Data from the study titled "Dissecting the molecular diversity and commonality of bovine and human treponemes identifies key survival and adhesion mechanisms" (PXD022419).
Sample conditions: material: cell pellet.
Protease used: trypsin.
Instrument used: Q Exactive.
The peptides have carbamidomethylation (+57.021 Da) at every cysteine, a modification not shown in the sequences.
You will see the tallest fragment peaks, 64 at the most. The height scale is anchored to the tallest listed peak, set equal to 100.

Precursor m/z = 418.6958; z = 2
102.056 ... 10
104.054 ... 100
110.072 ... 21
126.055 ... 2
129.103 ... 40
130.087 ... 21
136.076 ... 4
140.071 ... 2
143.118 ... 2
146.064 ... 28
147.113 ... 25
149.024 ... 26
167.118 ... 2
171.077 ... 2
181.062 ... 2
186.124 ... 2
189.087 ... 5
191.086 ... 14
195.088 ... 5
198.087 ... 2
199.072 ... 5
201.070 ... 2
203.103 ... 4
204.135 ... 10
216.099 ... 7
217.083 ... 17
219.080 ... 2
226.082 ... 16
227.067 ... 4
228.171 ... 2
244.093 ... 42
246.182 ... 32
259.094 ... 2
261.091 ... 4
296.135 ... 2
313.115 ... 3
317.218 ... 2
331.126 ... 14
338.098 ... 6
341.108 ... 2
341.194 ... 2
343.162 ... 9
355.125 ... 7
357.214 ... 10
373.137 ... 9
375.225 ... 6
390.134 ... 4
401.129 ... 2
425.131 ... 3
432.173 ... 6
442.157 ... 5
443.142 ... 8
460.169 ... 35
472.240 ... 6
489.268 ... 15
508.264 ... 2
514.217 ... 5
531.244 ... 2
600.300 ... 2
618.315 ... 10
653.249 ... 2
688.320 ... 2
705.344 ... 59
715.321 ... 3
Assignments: 147.113 y1; 246.182 y2; 375.225 y3; 489.268 y4; 618.315 y5; 705.344 y6; 219.080 b2; 129.103 y1-H2O; 130.087 y1-NH3; 228.171 y2-H2O; 357.214 y3-H2O; 472.240 y4-NH3; 600.300 y5-H2O; 688.320 y6-NH3; 201.070 b2-H2O; 191.086 a2; 189.087 int. SE-CO; 199.072 int. SE-H2O; 216.099 int. EN-CO; 217.083 int. SE; 226.082 int. EN-H2O; 244.093 int. EN; 313.115 int. SEN-H2O; 331.126 int. SEN; 343.162 int. NEV; 355.125 int. ENE-H2O; 373.137 int. ENE; 460.169 int. SENE; 102.056 immonium E; 104.054 immonium M
Rank 1: MSENEVK, probability 99%
Mods: none
Molecular formula: C33H57N9O14S
Error: +3.0 ppm
Share of listed intensity explained: 75%
Cleavages seen: 6 of 6
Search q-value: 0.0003
Measured neutral mass: 835.377 Da